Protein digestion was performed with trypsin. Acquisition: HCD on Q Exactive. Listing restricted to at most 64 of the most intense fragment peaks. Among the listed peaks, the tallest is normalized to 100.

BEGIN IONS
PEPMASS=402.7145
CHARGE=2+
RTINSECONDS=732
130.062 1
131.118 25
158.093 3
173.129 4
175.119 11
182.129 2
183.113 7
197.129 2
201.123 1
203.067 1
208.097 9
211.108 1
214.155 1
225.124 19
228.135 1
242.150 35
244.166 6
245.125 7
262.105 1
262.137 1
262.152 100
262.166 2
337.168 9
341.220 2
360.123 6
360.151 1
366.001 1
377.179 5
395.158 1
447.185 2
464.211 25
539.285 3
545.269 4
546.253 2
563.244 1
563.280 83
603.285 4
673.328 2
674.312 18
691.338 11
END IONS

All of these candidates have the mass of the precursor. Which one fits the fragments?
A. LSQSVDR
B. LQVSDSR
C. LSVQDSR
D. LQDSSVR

B, namely LQVSDSR.

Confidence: 99%
Peak annotations:
y1-NH3: 158.093
y1: 175.119
internal SD: 203.067
a2: 214.155
b2-NH3: 225.124
internal QV: 228.135
b2: 242.150
y2-NH3: 245.125
y2: 262.152
y6-H2O²⁺: 337.168
b3: 341.220
y3-NH3: 360.151
y3: 377.179
y4-NH3: 447.185
y4: 464.211
y5-H2O: 545.269
y5-NH3: 546.253
y5: 563.280
y6-H2O: 673.328
y6-NH3: 674.312
y6: 691.338